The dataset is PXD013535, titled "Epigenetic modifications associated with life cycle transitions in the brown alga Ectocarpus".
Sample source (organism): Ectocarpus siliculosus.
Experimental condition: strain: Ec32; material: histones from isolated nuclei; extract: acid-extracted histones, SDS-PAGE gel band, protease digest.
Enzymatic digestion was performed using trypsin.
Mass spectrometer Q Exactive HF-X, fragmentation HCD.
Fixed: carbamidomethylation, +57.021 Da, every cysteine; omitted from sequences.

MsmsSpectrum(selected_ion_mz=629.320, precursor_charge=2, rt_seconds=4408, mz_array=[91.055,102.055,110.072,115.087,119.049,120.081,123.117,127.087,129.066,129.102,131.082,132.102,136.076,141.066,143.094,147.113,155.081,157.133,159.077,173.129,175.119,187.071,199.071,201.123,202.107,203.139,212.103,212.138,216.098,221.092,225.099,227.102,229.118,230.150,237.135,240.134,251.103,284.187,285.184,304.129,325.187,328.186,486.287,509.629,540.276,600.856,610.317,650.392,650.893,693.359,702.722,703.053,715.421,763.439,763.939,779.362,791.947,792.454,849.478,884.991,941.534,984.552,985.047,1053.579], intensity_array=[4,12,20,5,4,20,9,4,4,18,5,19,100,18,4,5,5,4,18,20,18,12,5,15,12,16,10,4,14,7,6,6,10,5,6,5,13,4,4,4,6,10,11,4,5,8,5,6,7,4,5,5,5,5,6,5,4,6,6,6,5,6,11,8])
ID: TNPNLGLDTEAL
ID confidence: fair, 75%
Assigned peaks: 102.06 imm(E); 132.10 y1; 199.07 b2-NH3; 203.14 y2; 216.10 b2; 540.28 b5; 693.36 b7-NH3